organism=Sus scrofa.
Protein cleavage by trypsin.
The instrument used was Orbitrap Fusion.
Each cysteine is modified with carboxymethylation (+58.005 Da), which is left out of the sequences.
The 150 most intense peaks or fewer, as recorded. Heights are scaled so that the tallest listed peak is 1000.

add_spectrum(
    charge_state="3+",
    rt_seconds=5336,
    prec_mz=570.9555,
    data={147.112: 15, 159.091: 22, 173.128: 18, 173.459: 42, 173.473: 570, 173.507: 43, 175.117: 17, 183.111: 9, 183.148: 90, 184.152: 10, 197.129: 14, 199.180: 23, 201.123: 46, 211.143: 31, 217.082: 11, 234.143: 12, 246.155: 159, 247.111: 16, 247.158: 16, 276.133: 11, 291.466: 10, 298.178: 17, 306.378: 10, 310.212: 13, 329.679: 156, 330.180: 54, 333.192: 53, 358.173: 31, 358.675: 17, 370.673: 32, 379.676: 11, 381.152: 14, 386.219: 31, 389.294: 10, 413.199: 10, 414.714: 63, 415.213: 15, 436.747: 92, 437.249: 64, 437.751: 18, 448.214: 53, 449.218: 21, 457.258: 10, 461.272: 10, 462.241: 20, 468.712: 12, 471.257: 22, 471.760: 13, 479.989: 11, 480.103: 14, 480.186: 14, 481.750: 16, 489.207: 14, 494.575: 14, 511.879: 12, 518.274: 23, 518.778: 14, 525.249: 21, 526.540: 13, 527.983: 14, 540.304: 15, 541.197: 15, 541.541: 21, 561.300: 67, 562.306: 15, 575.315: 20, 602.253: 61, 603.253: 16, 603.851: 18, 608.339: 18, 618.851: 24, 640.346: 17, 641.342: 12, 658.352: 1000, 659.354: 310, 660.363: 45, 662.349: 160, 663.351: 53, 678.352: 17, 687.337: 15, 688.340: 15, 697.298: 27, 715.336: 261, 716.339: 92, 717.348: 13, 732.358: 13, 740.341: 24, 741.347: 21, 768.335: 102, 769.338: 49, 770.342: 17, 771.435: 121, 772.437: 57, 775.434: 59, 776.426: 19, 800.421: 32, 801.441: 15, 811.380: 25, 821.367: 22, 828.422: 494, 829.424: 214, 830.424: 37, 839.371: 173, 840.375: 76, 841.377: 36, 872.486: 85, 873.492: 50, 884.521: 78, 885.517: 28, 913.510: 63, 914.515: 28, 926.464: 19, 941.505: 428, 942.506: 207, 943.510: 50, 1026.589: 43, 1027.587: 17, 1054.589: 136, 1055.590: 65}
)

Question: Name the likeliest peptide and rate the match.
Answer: CLIHDGAAPISLEWK [almost certain, 99%]

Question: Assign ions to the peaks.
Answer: y1 147.112, y2 333.192, y4 575.315, y5 662.349, y6 775.434, y7 872.486, y7^2 436.747, b4 525.249, b6 697.298, b7 768.335, b8 839.371, b9^2 468.712, b8-H2O 821.367, a2 247.111, a7 740.341, a8 811.380, immonium W 159.091, y7^2 M+1 437.249, y7^2 M+2 437.751, y5 M+1 663.351, a7 M+1 741.347, b7 M+1 769.338, b7 M+2 770.342, b8 M+1 840.375, b8 M+2 841.377, y7 M+1 873.492

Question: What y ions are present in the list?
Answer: y1, y2, y4, y5, y6 and y7.

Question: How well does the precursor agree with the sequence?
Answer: Error in ppm: 0.0 (calculated m/z 570.9555).

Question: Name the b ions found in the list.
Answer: b4, b6, b7, b8 and b9.